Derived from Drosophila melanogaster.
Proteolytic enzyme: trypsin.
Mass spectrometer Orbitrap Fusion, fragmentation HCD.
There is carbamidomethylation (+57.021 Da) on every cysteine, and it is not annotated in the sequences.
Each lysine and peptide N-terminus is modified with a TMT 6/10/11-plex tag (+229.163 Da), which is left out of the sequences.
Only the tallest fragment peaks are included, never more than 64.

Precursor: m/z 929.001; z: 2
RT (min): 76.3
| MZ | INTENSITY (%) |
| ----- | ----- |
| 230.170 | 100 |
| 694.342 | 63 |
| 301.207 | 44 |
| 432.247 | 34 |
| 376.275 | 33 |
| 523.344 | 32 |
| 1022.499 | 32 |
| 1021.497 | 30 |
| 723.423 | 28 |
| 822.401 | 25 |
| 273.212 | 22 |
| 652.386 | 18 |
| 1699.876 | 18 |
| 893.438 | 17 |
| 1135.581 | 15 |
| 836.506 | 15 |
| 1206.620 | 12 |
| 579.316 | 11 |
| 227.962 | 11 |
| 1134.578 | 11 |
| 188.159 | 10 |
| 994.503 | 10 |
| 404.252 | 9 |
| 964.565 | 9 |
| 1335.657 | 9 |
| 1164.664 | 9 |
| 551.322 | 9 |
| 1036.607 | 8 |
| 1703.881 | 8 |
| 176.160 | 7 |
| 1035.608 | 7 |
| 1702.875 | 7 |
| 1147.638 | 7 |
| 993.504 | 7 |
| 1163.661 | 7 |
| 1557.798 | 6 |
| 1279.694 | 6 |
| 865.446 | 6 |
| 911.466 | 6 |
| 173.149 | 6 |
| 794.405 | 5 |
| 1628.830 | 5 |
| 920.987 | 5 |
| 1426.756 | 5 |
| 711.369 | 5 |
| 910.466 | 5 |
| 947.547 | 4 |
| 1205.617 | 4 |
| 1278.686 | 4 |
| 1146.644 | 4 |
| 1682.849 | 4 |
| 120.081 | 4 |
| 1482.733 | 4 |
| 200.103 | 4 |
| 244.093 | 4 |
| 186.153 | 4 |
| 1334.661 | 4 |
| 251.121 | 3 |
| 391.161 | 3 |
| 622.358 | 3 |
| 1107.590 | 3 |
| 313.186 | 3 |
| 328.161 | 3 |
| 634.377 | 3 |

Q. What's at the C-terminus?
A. The residue is lysine (K).

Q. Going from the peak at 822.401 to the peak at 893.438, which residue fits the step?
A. The gap amounts to 71.037; the matching residue is alanine (A) at residue mass 71.037.

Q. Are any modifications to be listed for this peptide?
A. No, nothing to report.

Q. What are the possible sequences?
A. AMFDQAQIAEFK [99%]

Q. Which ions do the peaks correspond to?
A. imm. F (120.081), QA internal (200.103), tag ion (230.170), DQ internal (244.093), a1+ (273.212), b1+ (301.207), AQI internal (313.186), QAQ internal (328.161), y1+ (376.275), FDQ internal (391.161), a2+ (404.252), b2+ (432.247), y2+ (523.344), a3+ (551.322), b3+ (579.316), y3-H2O+ (634.377), y3+ (652.386), b4+ (694.342), y4+ (723.423), a5+ (794.405), b5+ (822.401), y5+ (836.506), a6+ (865.446), b6+ (893.438), y6-NH3+ (947.547), y6+ (964.565), a7+ (993.504), b7+ (1021.497), b7+ M+1 (1022.499), y7+ (1035.608), y7+ M+1 (1036.607), b8+ (1134.578), b8+ M+1 (1135.581), y8-NH3+ (1146.644), y8+ (1163.661), y8+ M+1 (1164.664), b9+ (1205.617), y9+ (1278.686), y9+ M+1 (1279.694), b10+ (1334.661)

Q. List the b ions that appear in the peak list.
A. b1, b2, b3, b4, b5, b6, b7, b8, b9 and b10.

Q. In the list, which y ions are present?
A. y1, y2, y3, y4, y5, y6, y7, y8 and y9.